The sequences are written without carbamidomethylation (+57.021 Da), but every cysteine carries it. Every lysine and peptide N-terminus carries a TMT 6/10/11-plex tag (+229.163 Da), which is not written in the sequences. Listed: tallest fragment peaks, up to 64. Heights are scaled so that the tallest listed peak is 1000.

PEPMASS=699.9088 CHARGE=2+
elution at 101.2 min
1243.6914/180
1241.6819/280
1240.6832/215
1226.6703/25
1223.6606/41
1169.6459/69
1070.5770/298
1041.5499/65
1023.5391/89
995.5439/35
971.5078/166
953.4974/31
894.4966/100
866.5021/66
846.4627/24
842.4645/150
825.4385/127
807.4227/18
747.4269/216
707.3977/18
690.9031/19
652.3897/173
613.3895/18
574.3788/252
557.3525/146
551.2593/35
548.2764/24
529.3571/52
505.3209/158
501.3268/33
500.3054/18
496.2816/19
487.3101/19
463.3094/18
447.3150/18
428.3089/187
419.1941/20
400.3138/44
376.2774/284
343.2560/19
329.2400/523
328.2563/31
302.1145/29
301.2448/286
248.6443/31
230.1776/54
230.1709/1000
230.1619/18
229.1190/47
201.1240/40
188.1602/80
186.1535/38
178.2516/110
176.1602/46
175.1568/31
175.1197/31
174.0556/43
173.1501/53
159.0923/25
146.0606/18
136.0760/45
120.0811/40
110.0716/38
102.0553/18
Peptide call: VVEW(+3.99)FEK - 90%
Elemental formula: C61[13C]8H105N11[15N]2O17; Monoisotopic mass: 1397.7960 Da; Precursor mass error: +5.0 ppm; Protein match: HAD superfamily (Subfamily IIIA) phosphatase, TIGR01668 (Dhaf_3538, B8FQ95); Residues: 50-56; Taxon: Desulfitobacterium hafniense; Observed mass: 1397.803 Da
Assigned peaks: {"E immonium": 102.0553, "F immonium": 120.0811, "W immonium": 159.0923, "VE-CO internal": 201.1240, "VE internal": 229.1190, "cleaved tag": 230.1709, "a1": 301.2448, "b1": 329.2400, "y1": 376.2774, "a2": 400.3138, "VEW(+3.99) internal": 419.1941, "b2": 428.3089, "y2-H2O": 487.3101, "y2": 505.3209, "a3": 529.3571, "b3": 557.3525, "y3": 652.3897, "precursor-H2O²⁺": 690.9031, "b4": 747.4269, "y4-NH3": 825.4385, "y4": 842.4645, "a5": 866.5021, "b5": 894.4966, "y5-H2O": 953.4974, "y5": 971.5078, "a6": 995.5439, "b6": 1023.5391, "y6": 1070.5770}

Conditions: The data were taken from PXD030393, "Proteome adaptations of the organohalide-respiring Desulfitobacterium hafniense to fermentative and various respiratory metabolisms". Sample: Desulfitobacterium hafniense DCB-2. Recorded for this sample: strain: DCB-2; material: cells; extract: OFF-Gel peptide fraction; fraction: 02. Enzymatic digestion was performed using trypsin. The peptide ions were fragmented by HCD; the mass spectrometer was Orbitrap Fusion Lumos.